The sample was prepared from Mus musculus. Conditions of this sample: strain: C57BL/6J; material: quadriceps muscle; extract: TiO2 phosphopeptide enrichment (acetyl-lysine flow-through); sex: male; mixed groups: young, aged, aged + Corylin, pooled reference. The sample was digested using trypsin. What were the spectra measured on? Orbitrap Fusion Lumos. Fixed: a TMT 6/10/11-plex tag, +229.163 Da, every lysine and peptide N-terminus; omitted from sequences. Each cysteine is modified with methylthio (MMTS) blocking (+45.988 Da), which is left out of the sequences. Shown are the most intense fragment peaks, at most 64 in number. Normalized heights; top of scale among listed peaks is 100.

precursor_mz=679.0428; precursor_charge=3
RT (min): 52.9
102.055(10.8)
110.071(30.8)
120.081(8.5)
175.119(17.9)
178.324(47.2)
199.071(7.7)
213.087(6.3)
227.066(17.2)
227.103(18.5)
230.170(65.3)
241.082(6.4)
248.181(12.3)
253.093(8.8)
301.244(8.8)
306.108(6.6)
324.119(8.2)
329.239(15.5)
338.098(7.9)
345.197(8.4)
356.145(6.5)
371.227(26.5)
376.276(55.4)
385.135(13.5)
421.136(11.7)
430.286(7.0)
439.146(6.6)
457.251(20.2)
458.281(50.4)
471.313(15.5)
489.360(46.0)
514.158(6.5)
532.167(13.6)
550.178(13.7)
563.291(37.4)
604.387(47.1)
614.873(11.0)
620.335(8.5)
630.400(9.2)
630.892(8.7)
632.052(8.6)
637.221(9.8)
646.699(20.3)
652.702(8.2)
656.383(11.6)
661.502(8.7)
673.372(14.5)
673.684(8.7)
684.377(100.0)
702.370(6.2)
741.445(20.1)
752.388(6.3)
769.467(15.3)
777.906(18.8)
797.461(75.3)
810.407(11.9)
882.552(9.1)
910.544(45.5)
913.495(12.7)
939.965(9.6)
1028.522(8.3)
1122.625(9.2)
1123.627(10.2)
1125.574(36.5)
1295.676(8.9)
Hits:
1. VEPEILPDGDHDLK | very strong
Elemental formula: C85[13C]8H149N19[15N]2O29
Calculated monoisotopic mass: 2034.1039 Da
Precursor mass error: +1.3 ppm
Bonds covered: 11 of 13
Measured neutral mass: 2034.107 Da
Order not shown by the fragments: P3-E4, G9-D10
Peaks accounted for: 376.276 y1 | 489.360 y2 | 604.387 y3 | 741.445 y4 | 371.227 y4++ | 913.495 y6 | 457.251 y6++ | 1028.522 y7 | 1125.574 y8 | 563.291 y8++ | 329.239 b1 | 458.281 b2 | 684.377 b4 | 797.461 b5 | 910.544 b6 | 1122.625 b8 | 301.244 a1 | 430.286 a2 | 656.383 a4 | 769.467 a5 | 882.552 a6 | 673.372 precursor-NH3+++ | 213.087 internal-PD | 227.103 internal-EP | 253.093 internal-DH | 356.145 internal-EPE | 385.135 internal-PDGD | 637.221 internal-PDGDHD | 102.055 immonium E | 110.071 immonium H | 230.170 whole tag | 1123.627 b8 iso1